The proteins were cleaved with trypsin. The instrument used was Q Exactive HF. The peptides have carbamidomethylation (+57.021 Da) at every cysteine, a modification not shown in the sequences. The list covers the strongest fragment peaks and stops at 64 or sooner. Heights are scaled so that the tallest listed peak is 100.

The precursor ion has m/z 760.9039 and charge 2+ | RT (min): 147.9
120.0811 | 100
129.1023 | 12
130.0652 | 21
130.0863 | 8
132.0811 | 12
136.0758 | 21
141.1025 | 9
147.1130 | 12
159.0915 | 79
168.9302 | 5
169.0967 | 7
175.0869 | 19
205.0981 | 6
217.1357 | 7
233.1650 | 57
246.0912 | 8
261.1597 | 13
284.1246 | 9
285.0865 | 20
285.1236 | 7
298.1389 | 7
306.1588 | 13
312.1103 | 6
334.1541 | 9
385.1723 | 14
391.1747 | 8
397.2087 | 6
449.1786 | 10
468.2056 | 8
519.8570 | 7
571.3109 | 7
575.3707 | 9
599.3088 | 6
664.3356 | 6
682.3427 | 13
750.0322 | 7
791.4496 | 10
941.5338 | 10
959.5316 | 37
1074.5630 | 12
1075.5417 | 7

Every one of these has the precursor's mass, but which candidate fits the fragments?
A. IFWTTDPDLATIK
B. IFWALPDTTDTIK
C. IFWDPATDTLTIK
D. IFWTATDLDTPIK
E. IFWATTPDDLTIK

The answer is IFWDPATDTLTIK, option C.

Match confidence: very strong
Matched peaks: 120.0811 imm. F | 129.1023 y1-H2O | 130.0863 y1-NH3 | 141.1025 internal-PA-CO | 147.1130 y1 | 159.0915 imm. W | 169.0967 internal-PA | 233.1650 a2 | 261.1597 b2 | 284.1246 internal-DPA | 306.1588 internal-FW-CO | 334.1541 internal-FW | 385.1723 internal-DPAT | 449.1786 internal-FWD | 575.3707 y5 | 791.4496 y7 | 941.5338 y9-H2O | 959.5316 y9 | 1074.5630 y10